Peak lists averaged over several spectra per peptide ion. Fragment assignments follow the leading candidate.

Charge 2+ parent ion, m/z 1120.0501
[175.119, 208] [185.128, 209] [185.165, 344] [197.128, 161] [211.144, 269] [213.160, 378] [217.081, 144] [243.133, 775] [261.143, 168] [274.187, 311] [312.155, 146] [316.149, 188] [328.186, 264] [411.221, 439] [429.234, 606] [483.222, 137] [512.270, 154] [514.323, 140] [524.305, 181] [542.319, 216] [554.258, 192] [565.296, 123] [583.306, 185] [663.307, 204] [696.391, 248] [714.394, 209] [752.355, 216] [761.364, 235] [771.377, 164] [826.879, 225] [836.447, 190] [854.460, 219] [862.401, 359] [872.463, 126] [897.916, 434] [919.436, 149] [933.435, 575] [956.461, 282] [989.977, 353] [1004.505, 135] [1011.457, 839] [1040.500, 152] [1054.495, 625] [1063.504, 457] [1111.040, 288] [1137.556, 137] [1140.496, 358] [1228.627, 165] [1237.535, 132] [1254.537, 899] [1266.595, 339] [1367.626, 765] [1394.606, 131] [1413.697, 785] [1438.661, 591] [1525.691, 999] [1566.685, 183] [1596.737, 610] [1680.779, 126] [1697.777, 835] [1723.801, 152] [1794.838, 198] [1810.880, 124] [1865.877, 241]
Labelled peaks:
| m/z | ion |
|---|---|
| 261.143 | y2 |
| 1140.496 | y11 |
| 1254.537 | y12 |
| 1367.626 | y13 |
| 1438.661 | y14 |
| 1525.691 | y15 |
| 1596.737 | y16 |
| 1697.777 | y17 |
| 1810.880 | y18 |
| 213.160 | b2 |
| 328.186 | b3 |
| 429.234 | b4 |
| 542.319 | b5 |
| 714.394 | b7 |
| 872.463 | b9 |
| 1266.595 | b12 |
| 1723.801 | b17 |
| 1794.838 | b18 |
| 1865.877 | b19 |
| 243.133 | y2-H2O |
| 1237.535 | y12-NH3 |
| 1680.779 | y17-NH3 |
| 411.221 | b4-H2O |
| 524.305 | b5-H2O |
| 696.391 | b7-H2O |
| 854.460 | b9-H2O |
| 185.165 | a2 |
| 514.323 | a5 |
| 1111.040 | prec-H2O++ |
| 185.128 | internal-AL |
| 217.081 | internal-DT |
| 316.149 | internal-VDT |
ID: IVDTLTASALNEPSAMAAALEL and a potassium ion in place of a proton (+37.956 Da), position not fixed by the fragments
Estimated confidence: very high, 99%
Protein match: Malonyl CoA-acyl carrier protein transacylase (fabD, P0AAI9) | Residues: 288-309 | Organism: Escherichia coli

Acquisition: This one is from Escherichia coli. The method of fragmentation was HCD.